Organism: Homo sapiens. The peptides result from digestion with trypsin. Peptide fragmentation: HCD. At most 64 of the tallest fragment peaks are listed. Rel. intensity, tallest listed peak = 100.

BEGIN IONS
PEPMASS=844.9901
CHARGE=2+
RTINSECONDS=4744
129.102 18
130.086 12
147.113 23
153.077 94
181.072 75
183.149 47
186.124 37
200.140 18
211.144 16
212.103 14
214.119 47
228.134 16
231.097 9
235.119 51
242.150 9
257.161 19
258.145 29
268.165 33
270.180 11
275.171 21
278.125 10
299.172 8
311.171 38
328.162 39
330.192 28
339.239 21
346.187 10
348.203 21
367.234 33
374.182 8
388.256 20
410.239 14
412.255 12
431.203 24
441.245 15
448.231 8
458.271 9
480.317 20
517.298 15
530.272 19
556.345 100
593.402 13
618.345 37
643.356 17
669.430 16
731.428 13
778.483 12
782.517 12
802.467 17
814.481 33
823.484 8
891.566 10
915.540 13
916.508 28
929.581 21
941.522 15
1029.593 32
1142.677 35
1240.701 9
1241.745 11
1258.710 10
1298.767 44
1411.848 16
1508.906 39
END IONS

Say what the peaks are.
147.113 y1, 275.171 y2, 388.256 y3, 517.298 y4, 618.345 y5, 731.428 y6, 802.467 y7, 916.508 y8, 1029.593 y9, 1142.677 y10, 1241.745 y11, 1298.767 y12, 1411.848 y13, 1508.906 y14, 181.072 b1, 278.125 b2, 448.231 b4, 129.102 y1-H2O, 130.086 y1-NH3, 257.161 y2-H2O, 258.145 y2-NH3, 941.522 b9-NH3, 153.077 a1, 268.165 PIG internal, 270.180 IGV internal, 299.172 LNA internal, 367.234 PIGV internal, 412.255 LLNA internal, 480.317 PIGVL internal, 593.402 PIGVLL internal

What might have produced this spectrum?
[Carbamyl]-HPIGVLLNAITELQK - 0.99

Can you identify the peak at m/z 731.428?
m/z 731.428 is assigned as y6, that is, the last 6 residues (ITELQK), charge 1+.

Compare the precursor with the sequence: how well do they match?
The theoretical value, m/z 844.9883, yields a relative error of +2.1 ppm.

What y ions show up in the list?
y1, y2, y3, y4, y5, y6, y7, y8, y9, y10, y11, y12, y13 and y14.